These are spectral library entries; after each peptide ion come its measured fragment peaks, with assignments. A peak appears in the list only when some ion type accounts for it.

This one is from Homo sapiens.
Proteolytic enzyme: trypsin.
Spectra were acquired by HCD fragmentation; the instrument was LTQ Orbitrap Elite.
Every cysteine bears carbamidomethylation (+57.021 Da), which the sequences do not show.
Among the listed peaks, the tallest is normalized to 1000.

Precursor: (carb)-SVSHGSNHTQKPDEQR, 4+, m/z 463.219
picco 103.051 int. 180 = a_1;
picco 110.072 int. 743 = H immonium;
picco 131.046 int. 167 = b_1;
picco 159.113 int. 1000 = internal VS-CO;
picco 175.119 int. 153 = y_1;
picco 187.108 int. 160 = internal VS;
picco 197.103 int. 141 = internal SH-CO;
picco 212.103 int. 255 = b_2-H2O;
picco 225.099 int. 576 = internal SH;
picco 230.114 int. 210 = b_2;
picco 303.177 int. 330 = y_2;
picco 322.654 int. 289 = y_5++;
picco 384.184 int. 202 = y_13++++;
picco 386.700 int. 127 = y_6++;
picco 405.942 int. 213 = y_14++++;
picco 432.220 int. 286 = y_3;
picco 466.225 int. 182 = y_12+++;
picco 501.259 int. 229 = y_8++;
picco 511.910 int. 446 = y_13+++;
picco 529.242 int. 143 = y_4-H2O;
picco 540.923 int. 660 = y_14+++;
picco 547.251 int. 150 = y_4;
picco 644.300 int. 1000 = y_5;
picco 689.824 int. 159 = y_12-H2O++;
picco 690.321 int. 245 = y_12-NH3++;
picco 698.836 int. 491 = y_12++;
picco 772.391 int. 194 = y_6
Confidence: high

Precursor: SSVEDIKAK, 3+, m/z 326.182
picco 102.055 int. 333 = E immonium;
picco 129.103 int. 944 = y_1-H2O;
picco 130.086 int. 79 = y_1-NH3;
picco 147.077 int. 488 = a_2;
picco 147.113 int. 154 = y_1;
picco 159.113 int. 1000 = internal SV-CO;
picco 169.097 int. 94 = internal SV-H2O;
picco 175.072 int. 245 = b_2;
picco 187.108 int. 200 = internal SV;
picco 200.139 int. 65 = y_2-H2O;
picco 201.123 int. 335 = y_2-NH3;
picco 218.150 int. 257 = y_2;
picco 229.118 int. 173 = internal VE;
picco 230.169 int. 247 = y_4++;
picco 242.186 int. 73 = internal IK;
picco 245.077 int. 100 = internal ED;
picco 256.129 int. 87 = b_3-H2O;
picco 328.233 int. 73 = y_3-H2O;
picco 343.199 int. 243 = y_6-H2O++;
picco 346.245 int. 332 = y_3;
picco 401.736 int. 84 = y_7++;
picco 428.248 int. 75 = internal DIKA;
picco 459.328 int. 225 = y_4;
picco 574.357 int. 374 = y_5;
picco 685.392 int. 109 = y_6-H2O;
picco 703.399 int. 592 = y_6
Confidence: very high